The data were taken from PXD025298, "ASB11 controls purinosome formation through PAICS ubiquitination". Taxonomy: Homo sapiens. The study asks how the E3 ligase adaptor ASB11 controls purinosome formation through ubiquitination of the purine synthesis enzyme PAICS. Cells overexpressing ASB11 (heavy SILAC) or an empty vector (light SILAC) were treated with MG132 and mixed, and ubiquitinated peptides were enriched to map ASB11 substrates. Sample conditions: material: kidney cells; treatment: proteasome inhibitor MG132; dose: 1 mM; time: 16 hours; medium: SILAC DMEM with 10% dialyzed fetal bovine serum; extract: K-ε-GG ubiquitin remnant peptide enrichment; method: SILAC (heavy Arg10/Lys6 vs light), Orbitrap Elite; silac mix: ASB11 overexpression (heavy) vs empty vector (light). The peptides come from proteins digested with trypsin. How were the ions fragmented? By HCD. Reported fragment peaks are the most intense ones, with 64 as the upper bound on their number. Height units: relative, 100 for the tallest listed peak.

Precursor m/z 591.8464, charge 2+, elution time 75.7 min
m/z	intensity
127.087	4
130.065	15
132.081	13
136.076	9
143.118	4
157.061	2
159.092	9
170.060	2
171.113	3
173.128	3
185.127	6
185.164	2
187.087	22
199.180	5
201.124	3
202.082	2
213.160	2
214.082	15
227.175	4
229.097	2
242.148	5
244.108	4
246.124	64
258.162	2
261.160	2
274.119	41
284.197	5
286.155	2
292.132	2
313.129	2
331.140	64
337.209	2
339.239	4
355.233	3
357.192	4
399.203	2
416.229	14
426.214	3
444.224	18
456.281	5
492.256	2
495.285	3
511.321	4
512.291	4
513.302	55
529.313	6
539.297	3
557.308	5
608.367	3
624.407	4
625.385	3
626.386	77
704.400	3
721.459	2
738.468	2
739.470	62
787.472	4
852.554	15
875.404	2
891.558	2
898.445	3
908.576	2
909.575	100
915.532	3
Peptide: SWGLILGTLGR[+10.0083] - almost certain
Molecular formula: C48[13C]6H89N11[15N]4O14
Calculated monoisotopic mass: 1181.6796 Da
Precursor mass error: -1.2 ppm
Share of listed intensity explained: 79%
Bonds covered: 9 of 10
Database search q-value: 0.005
Protein match: 2-(3-amino-3-carboxypropyl)histidine synthase subunit 1 (DPH1, Q9BZG8)
Taxon: Homo sapiens
Measured neutral mass: 1181.678 Da
Peak annotations:
185.13  y1
242.15  y2
355.23  y3
456.28  y4
513.30  y5
626.39  y6
739.47  y7
852.55  y8
909.58  y9
274.12  b2
331.14  b3
444.22  b4
557.31  b5
721.46  y7-H2O
891.56  y9-H2O
313.13  b3-H2O
426.21  b4-H2O
539.30  b5-H2O
246.12  a2
416.23  a4
529.31  a5
143.12  internal GL-CO
171.11  internal GL
199.18  internal LI-CO
227.18  internal LI
244.11  internal WG
284.20  internal GLI
357.19  internal WGL
159.09  immonium W